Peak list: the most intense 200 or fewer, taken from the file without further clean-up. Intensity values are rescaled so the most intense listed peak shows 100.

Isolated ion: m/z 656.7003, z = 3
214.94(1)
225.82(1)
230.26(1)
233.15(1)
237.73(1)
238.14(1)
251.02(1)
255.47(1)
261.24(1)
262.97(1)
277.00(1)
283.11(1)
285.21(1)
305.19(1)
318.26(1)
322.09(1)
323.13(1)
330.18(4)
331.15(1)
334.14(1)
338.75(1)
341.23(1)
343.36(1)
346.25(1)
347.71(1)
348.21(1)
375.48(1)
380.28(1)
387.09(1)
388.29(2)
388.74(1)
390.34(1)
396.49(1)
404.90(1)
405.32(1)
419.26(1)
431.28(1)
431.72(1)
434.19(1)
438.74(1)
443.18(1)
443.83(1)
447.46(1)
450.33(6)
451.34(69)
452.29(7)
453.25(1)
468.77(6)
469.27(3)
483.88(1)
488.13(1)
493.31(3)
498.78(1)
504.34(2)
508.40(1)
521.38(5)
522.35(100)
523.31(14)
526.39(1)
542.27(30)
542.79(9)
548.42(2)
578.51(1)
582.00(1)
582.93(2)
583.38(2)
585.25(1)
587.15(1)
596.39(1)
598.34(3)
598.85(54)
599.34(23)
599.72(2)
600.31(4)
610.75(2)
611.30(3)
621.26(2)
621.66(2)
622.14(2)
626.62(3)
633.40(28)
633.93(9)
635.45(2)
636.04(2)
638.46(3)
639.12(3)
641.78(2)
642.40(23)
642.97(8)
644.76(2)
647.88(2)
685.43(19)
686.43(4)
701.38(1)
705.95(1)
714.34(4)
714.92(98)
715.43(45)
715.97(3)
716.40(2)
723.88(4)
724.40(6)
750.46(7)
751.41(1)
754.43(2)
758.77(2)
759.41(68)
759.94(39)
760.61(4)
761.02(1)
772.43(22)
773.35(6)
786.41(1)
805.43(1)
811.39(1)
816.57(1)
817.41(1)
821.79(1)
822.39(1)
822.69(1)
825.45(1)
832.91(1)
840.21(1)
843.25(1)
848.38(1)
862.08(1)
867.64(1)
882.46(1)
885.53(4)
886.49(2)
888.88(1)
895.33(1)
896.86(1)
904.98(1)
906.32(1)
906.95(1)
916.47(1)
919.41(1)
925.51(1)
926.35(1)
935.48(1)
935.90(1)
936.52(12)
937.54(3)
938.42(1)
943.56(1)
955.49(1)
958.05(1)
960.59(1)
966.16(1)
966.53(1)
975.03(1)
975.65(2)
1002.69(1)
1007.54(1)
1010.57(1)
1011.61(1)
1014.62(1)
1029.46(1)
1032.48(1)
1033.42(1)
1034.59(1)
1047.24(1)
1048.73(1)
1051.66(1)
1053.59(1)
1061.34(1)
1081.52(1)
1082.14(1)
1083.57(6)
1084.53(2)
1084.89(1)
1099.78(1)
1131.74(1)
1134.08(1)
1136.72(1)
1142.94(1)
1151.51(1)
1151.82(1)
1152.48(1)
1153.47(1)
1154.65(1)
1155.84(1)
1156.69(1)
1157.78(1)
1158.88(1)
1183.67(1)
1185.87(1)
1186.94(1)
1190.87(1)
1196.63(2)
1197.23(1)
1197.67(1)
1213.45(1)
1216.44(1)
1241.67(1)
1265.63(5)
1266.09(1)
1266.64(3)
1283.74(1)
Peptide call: [TMTpro]-NPYAWFISYAK[TMTpro] (almost certain)
Modified residues: a TMTpro tag on the N-terminus and a TMTpro tag on K11
Molecular formula: C84[13C]14H140N16[15N]4O22
Calculated mass: 1967.0802 Da
Precursor mass error: -0.6 ppm
Matched intensity: 67%
Cleavages seen: 7 of 10
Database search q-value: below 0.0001
Protein: Peptidoglycan D,D-transpeptidase PbpA (KY5_4099c, A0A291QC99)
Location: 432-442
Interpreted peaks:
y2 522.35
b9-H2O 2+ 714.92
y1 451.34
b10 2+ 759.41
b7 2+ 598.85
b6 2+ 542.27
b8-H2O 2+ 633.40
b8 2+ 642.40
y4 772.43
y3 685.43
y2 iso1 523.31
b5 936.52
b4 750.46
y1 iso1 452.29
b6 1083.57
y4 iso1 773.35
b5 2+ 468.77
b8-H2O 1265.63
y3 iso1 686.43
y5 885.53
b9 2+ 723.88
b5 iso1 937.54
y2-H2O 504.34
y4-H2O 754.43
y5 iso1 886.49
b6 iso1 1084.53
b4 iso1 751.41

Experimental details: The origin of the sample is Streptomyces formicae. Conditions of this sample: material: whole-cell biomass; medium: SFM agar; time: 5 days growth. The proteins were cleaved with trypsin. Spectra from Orbitrap Eclipse, fragmentation method CID. The fragment scans are low resolution (about ±0.5 m/z).